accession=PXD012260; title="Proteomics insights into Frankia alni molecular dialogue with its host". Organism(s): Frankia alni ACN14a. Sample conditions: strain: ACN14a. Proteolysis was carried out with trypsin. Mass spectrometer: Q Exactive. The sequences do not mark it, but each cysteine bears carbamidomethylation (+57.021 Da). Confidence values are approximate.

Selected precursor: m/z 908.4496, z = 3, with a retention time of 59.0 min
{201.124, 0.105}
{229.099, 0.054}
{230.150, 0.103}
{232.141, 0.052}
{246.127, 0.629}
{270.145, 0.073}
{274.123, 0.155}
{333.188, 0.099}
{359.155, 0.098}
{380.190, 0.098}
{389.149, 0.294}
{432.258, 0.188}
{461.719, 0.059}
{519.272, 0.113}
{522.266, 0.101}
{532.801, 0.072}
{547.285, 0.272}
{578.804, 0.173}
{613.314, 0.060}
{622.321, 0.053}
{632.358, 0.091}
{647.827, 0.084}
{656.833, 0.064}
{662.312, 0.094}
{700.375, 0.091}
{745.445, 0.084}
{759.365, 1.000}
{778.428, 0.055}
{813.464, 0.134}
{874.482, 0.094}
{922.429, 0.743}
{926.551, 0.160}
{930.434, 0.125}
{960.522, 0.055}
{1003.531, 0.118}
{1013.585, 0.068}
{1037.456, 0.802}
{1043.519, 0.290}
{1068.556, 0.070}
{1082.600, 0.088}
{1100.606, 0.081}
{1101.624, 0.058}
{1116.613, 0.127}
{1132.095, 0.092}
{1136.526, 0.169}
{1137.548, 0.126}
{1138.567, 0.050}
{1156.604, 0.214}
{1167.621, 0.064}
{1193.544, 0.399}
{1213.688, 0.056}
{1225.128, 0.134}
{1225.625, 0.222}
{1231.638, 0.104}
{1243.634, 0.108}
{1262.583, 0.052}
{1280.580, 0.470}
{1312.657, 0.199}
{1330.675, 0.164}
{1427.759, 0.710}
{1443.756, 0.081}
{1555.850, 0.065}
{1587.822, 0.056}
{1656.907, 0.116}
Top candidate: DDPGLRFELLSSLSGVDYPDDVTGR (0.90)
Modified residues: none | Formula: C118H183N31O43 | Theoretical neutral mass: 2722.3086 Da | Explained intensity: 60% | Taxon: Frankia alni | Measured neutral mass: 2722.327 Da
Interpreted peaks: 201.124 [int LS] | 232.141 [y2] | 333.188 [y3] | 359.155 [int SGVD] | 380.190 [y7++] | 432.258 [y4] | 461.719 [y8++] | 522.266 [b9++] | 547.285 [y5] | 578.804 [b10++] | 613.314 [b11-H2O++] | 622.321 [b11++] | 656.833 [b12-H2O++] | 662.312 [y6] | 700.375 [int PGLRFE] | 759.365 [y7] | 922.429 [y8] | 930.434 [b8] | 1037.456 [y9] | 1043.519 [b9] | 1136.526 [y10] | 1156.604 [b10] | 1193.544 [y11] | 1225.625 [b11-H2O] | 1243.634 [b11] | 1280.580 [y12] | 1312.657 [b12-H2O] | 1330.675 [b12] | 1443.756 [b13]